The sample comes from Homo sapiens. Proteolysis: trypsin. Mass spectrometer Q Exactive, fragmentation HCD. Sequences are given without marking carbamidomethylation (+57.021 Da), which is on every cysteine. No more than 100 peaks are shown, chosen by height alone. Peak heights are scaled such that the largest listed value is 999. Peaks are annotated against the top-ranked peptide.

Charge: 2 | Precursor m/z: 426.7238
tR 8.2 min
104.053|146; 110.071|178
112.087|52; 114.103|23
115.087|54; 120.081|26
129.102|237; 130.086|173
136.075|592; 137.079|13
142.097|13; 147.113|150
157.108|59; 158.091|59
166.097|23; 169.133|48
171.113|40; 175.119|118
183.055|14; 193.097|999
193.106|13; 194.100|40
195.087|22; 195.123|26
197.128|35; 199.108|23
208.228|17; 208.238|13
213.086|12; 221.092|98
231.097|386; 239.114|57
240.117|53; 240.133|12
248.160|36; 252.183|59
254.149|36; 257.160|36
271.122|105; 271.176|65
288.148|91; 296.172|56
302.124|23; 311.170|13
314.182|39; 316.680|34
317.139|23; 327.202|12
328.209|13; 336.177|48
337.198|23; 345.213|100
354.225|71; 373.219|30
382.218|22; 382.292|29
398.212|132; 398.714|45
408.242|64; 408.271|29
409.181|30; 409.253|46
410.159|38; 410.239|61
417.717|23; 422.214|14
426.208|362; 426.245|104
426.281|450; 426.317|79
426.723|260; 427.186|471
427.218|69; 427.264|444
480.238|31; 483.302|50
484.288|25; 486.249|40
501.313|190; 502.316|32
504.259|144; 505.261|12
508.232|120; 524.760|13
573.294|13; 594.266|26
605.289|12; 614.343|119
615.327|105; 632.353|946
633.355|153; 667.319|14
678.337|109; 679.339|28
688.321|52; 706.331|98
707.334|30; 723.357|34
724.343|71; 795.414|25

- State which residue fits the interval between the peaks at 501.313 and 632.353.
  Gap of 131.040 observed, consistent with residue mass 131.040 for methionine (M).

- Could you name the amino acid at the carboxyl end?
  Lysine, symbol K.

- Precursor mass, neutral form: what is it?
  Take the m/z, subtract 1.00728, multiply what remains by 2, and you get 851.433 Da.

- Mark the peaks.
  147.113,y1+ +K
248.160,y2+ +T
345.213,y3+ +P
501.313,y4+ +R
632.353,y5+ +M
316.680,y5++
795.414,y6+ +Y
398.212,y6++
221.092,b2+ +GY
508.232,b4+ +MR
605.289,b5+ +P
706.331,b6+ +T
129.102,y1-H2O+
130.086,y1-NH3+
327.202,y3-H2O+
483.302,y4-H2O+
484.288,y4-NH3+
614.343,y5-H2O+
615.327,y5-NH3+
688.321,b6-H2O+
193.097,a2+
480.238,a4+
678.337,a6+
417.717,prec-H2O++
426.723,prec++
171.113,int. PT-CO
199.108,int. PT
288.148,int. MR
486.249,int. MRPT
104.053,M immonium
112.087,R-NH3 immonium
136.075,Y immonium
137.079,Y immonium M+1
194.100,a2+ M+1
398.714,y6++ M+1
502.316,y4+ M+1
633.355,y5+ M+1
679.339,a6+ M+1
707.334,b6+ M+1

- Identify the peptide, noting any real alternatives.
  1) GYMRPTK 99%

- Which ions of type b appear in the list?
  b2, b4, b5 and b6.

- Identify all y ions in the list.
  y1, y2, y3, y4, y5 and y6.

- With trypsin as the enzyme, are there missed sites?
  None were missed.

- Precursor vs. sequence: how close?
  The mass error is +0.8 ppm, as the calculated m/z is 426.7235.